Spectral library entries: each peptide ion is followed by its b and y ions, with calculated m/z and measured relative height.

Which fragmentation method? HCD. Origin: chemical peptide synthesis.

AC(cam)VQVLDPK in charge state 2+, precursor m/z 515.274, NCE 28
> 147.113 4 <y1>,
> 232.075 64 <b2>,
> 244.166 100 <y2>,
> 331.143 15 <b3>,
> 350.205 1 <y6^2>,
> 359.193 14 <y3>,
> 399.740 2 <y7^2>,
> 459.202 9 <b4>,
> 472.277 12 <y4>,
> 479.755 9 <y8^2>,
> 558.270 12 <b5>,
> 571.345 18 <y5>,
> 671.354 4 <b6>,
> 699.404 38 <y6>,
> 786.381 5 <b7>,
> 798.472 59 <y7>,
> 958.503 1 <y8>

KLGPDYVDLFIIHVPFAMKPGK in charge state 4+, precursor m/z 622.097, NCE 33
> 147.113 22 <y1>,
> 301.187 33 <y3>,
> 438.244 12 <y8^2>,
> 511.287 22 <b5>,
> 612.850 18 <y11^2>,
> 631.360 13 <y6>,
> 669.392 18 <y12^2>,
> 674.351 70 <b6>,
> 742.926 28 <y13^2>,
> 773.419 11 <b7>,
> 778.428 12 <y7>,
> 799.468 13 <y14^2>,
> 805.951 9 <b14^2>,
> 856.981 32 <y15^2>,
> 875.481 100 <y8>,
> 888.446 67 <b8>,
> 974.549 17 <y9>,
> 1001.530 25 <b9>,
> 1111.608 22 <y10>

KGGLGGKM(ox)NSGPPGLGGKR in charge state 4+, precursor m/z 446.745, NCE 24
> 175.119 5 <y1>,
> 186.124 4 <b2>,
> 209.132 28 <y4^2>,
> 243.145 3 <b3>,
> 265.674 18 <y5^2>,
> 316.164 4 <b10^3>,
> 335.171 5 <b11^3>,
> 342.711 5 <y7^2>,
> 356.229 6 <b4>,
> 360.235 11 <y3>,
> 367.522 6 <b12^3>,
> 373.205 5 <b8^2>,
> 391.238 35 <y8^2>,
> 396.205 12 <y12^3>,
> 417.257 95 <y4>,
> 418.880 8 <b14^3>,
> 419.748 30 <y9^2>,
> 430.226 10 <b9^2>,
> 463.264 21 <y10^2>,
> 470.272 10 <b6>,
> 473.742 6 <b10^2>,
> 476.917 15 <y15^3>,
> 502.253 63 <b11^2>,
> 514.612 7 <y16^3>,
> 520.286 23 <y11^2>,
> 530.341 10 <y5>,
> 533.619 14 <y17^3>,
> 550.779 12 <b12^2>,
> 552.626 87 <y18^3>,
> 587.362 23 <y6>,
> 593.803 6 <y12^2>,
> 598.367 25 <b7>,
> 627.817 100 <b14^2>,
> 684.415 49 <y7>,
> 714.872 7 <y15^2>,
> 781.468 5 <y8>

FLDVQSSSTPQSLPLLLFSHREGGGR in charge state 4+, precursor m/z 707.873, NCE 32
> 175.119 6 <y1>,
> 238.117 1 <y5^2>,
> 261.160 11 <b2>,
> 316.167 1 <y6^2>,
> 346.183 2 <y4>,
> 376.187 18 <b3>,
> 428.213 1 <y8^2>,
> 475.255 4 <b4>,
> 480.269 10 <y13^3>,
> 501.747 3 <y9^2>,
> 558.289 7 <y10^2>,
> 603.314 4 <b5>,
> 614.831 8 <y11^2>,
> 622.011 23 <y17^3>,
> 655.694 3 <y18^3>,
> 671.373 7 <y12^2>,
> 690.346 4 <b6>,
> 719.899 100 <y13^2>,
> 768.386 3 <y7>,
> 776.441 9 <y14^2>,
> 819.957 25 <y15^2>,
> 828.436 2 <b22^3>,
> 866.450 2 <b24^3>,
> 883.987 7 <y16^2>,
> 932.513 31 <y17^2>,
> 965.457 2 <b9>,
> 983.037 2 <y18^2>,
> 1026.553 2 <y19^2>,
> 1113.585 3 <y21^2>

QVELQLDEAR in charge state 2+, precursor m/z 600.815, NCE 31
> 175.119 23 <y1>,
> 228.134 32 <b2>,
> 246.156 32 <y2>,
> 357.177 29 <b3>,
> 366.188 7 <y6^2>,
> 375.199 34 <y3>,
> 422.730 7 <y7^2>,
> 470.261 6 <b4>,
> 490.226 52 <y4>,
> 603.310 96 <y5>,
> 731.368 91 <y6>,
> 844.452 63 <y7>,
> 955.473 11 <b8>,
> 973.495 100 <y8>,
> 1072.563 7 <y9>

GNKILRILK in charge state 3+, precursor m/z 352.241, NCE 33
> 147.113 48 <y1>,
> 172.072 15 <b2>,
> 187.144 2 <y3^2>,
> 260.197 15 <y2>,
> 265.195 5 <y4^2>,
> 300.167 3 <b3>,
> 321.737 30 <y5^2>,
> 341.722 26 <b6^2>,
> 373.281 6 <y3>,
> 378.279 34 <y6^2>,
> 413.251 6 <b4>,
> 442.326 15 <y7^2>,
> 526.335 5 <b5>,
> 529.382 21 <y4>,
> 642.466 100 <y5>,
> 682.436 10 <b6>,
> 755.550 55 <y6>,
> 795.520 3 <b7>

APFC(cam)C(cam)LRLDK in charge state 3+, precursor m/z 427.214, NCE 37
> 147.113 35 <y1>,
> 169.097 19 <b2>,
> 262.140 16 <y2>,
> 322.708 1 <y5^2>,
> 375.224 11 <y3>,
> 402.723 11 <y6^2>,
> 482.739 63 <y7^2>,
> 531.325 23 <y4>,
> 556.273 36 <y8^2>,
> 604.799 3 <y9^2>,
> 644.409 39 <y5>,
> 804.440 100 <y6>,
> 964.470 75 <y7>,
> 1111.539 21 <y8>

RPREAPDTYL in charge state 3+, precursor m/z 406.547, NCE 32
> 132.102 17 <y1>,
> 205.635 1 <b3^2>,
> 254.161 1 <b2>,
> 270.156 4 <b4^2>,
> 295.165 2 <y2>,
> 305.675 5 <b5^2>,
> 354.201 2 <b6^2>,
> 410.262 1 <b3>,
> 411.714 100 <b7^2>,
> 462.238 16 <b8^2>,
> 543.770 2 <b9^2>,
> 610.342 1 <b5>,
> 822.422 1 <b7>,
> 923.469 1 <b8>

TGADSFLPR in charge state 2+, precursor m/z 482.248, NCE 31
> 159.076 94 <b2>,
> 175.119 41 <y1>,
> 230.114 23 <b3>,
> 272.172 41 <y2>,
> 310.182 7 <y5^2>,
> 345.140 15 <b4>,
> 385.256 30 <y3>,
> 532.324 40 <y4>,
> 619.356 80 <y5>,
> 734.383 100 <y6>,
> 805.420 40 <y7>,
> 862.442 39 <y8>

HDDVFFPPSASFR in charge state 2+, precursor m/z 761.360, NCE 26
> 175.119 11 <y1>,
> 253.093 60 <b2>,
> 368.120 35 <b3>,
> 467.188 80 <b4>,
> 614.257 78 <b5>,
> 664.341 10 <y6>,
> 908.462 85 <y8>,
> 1055.531 100 <y9>,
> 1154.599 25 <y10>,
> 1269.626 53 <y11>,
> 1384.653 27 <y12>

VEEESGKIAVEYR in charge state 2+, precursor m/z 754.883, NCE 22
> 229.118 19 <b2>,
> 338.182 64 <y2>,
> 358.161 14 <b3>,
> 467.225 24 <y3>,
> 487.203 13 <b4>,
> 576.306 24 <y10^2>,
> 631.257 12 <b6>,
> 637.330 29 <y5>,
> 640.828 100 <y11^2>,
> 705.349 21 <y12^2>,
> 750.414 34 <y6>,
> 872.436 17 <b8>,
> 935.531 23 <y8>,
> 943.473 13 <b9>,
> 1022.563 27 <y9>,
> 1042.542 14 <b10>,
> 1171.584 44 <b11>,
> 1280.648 23 <y11>

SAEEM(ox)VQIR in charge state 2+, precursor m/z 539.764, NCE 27
> 159.076 100 <b2>,
> 175.119 46 <y1>,
> 258.169 1 <y4^2>,
> 288.119 36 <b3>,
> 288.203 49 <y2>,
> 331.686 13 <y5^2>,
> 396.208 11 <y6^2>,
> 416.262 88 <y3>,
> 417.162 15 <b4>,
> 460.729 30 <y7^2>,
> 496.247 18 <y8^2>,
> 515.330 62 <y4>,
> 564.197 11 <b5>,
> 662.365 55 <y5>,
> 663.265 7 <b6>,
> 791.408 71 <y6>,
> 904.408 4 <b8>,
> 920.451 59 <y7>,
> 991.488 1 <y8>

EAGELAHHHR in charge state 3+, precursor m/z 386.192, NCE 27
> 175.119 43 <y1>,
> 225.122 14 <y3^2>,
> 293.651 66 <y4^2>,
> 312.178 36 <y2>,
> 329.170 66 <y5^2>,
> 385.712 79 <y6^2>,
> 449.237 62 <y3>,
> 450.233 41 <y7^2>,
> 478.744 100 <y8^2>,
> 514.263 21 <y9^2>,
> 586.296 37 <y4>,
> 657.333 18 <y5>